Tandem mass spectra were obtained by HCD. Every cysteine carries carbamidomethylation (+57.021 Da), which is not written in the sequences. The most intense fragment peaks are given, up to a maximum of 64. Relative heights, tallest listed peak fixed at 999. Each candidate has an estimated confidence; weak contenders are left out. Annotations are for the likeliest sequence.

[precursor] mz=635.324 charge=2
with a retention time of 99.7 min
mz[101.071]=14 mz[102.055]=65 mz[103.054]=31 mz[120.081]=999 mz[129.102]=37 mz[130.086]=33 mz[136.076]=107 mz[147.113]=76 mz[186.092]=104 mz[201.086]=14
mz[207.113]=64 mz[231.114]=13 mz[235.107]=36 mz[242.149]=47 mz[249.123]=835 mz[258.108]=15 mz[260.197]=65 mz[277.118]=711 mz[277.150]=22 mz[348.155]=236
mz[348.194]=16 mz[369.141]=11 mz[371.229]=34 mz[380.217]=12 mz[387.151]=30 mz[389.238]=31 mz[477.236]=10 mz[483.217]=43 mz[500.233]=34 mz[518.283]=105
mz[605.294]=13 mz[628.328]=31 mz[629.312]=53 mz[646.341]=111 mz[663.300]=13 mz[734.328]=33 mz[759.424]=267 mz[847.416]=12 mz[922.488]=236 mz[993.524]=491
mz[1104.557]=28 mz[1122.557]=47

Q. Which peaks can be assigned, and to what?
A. F immonium 120.081; a2 249.123; b2 277.118; y8 993.524; y6 759.424; b3 348.155; y7 922.488; y5 646.341; Y immonium 136.076; y4 518.283; y1 147.113; y2 260.197; E immonium 102.055; internal AY-CO 207.113; y5-NH3 629.312; y9 1122.557; internal LQ 242.149; y1-H2O 129.102; internal AY 235.107; y3-H2O 371.229; internal LQEE 500.233; y1-NH3 130.086; y5-H2O 628.328; y3 389.238; internal QEE 387.151; y9-H2O 1104.557; internal AYL 348.194; internal QE 258.108; Q immonium 101.071; internal EA 201.086; y6²⁺ 380.217; internal QEE-H2O 369.141; internal EAYL 477.236

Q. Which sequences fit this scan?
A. FEAYLQEELK (confidence 0.99)

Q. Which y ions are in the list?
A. y1, y2, y3, y4, y5, y6, y7, y8 and y9.

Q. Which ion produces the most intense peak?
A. The identity of the m/z 120.081 peak is F immonium: the immonium ion of phenylalanine.

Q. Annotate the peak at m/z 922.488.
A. The peak at m/z 922.488 comes from y7, that is, the last 7 residues (YLQEELK), charge 1+.

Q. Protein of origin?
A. Septin-6 (SEPTIN6, Q14141), residues 126 to 135 (not unique: other genes encoding it, 3).